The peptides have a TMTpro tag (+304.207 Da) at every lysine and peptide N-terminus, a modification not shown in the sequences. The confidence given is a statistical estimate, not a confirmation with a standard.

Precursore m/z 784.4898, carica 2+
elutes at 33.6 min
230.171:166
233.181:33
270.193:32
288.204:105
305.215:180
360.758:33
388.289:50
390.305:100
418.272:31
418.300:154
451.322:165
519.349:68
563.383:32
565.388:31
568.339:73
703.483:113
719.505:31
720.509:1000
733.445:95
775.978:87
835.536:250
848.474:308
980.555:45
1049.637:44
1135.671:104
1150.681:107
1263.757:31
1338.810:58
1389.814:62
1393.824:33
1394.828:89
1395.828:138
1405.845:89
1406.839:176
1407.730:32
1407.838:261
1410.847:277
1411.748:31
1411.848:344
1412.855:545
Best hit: LTVDDIRK [0.95]
Molecular formula: C57[13C]14H124N14[15N]4O20; Monoisotopic mass: 1566.9590 Da; Explained intensity: 49%; Backbone bonds with an ion: 5 of 7; Source protein: Glucose-6-phosphate 1-dehydrogenase X (G6pdx, Q00612); Residues: 75-82; Protein's organism: Mus musculus; Residues whose order the peaks leave open: V3-D4, I6-R7
Annotated peaks: internal-IR (270.19), whole tag (305.22), a1 (390.31), y4^2 (418.27), b1 (418.30), y1 (451.32), b2 (519.35), y3-NH3 (703.48), y3 (720.51), b4 (733.45), precursor-NH3^2 (775.98), y4 (835.54), b5 (848.47), y6 (1049.64), y7 (1150.68)

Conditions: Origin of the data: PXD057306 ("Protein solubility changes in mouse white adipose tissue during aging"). The biological source of the sample is Mus musculus. Conditions of this sample: run type: fraction series; material: white adipose tissue; fraction: basic pH reverse phase fraction 34. For digestion, trypsin was used. Mass spectrometer Q Exactive HF, fragmentation HCD.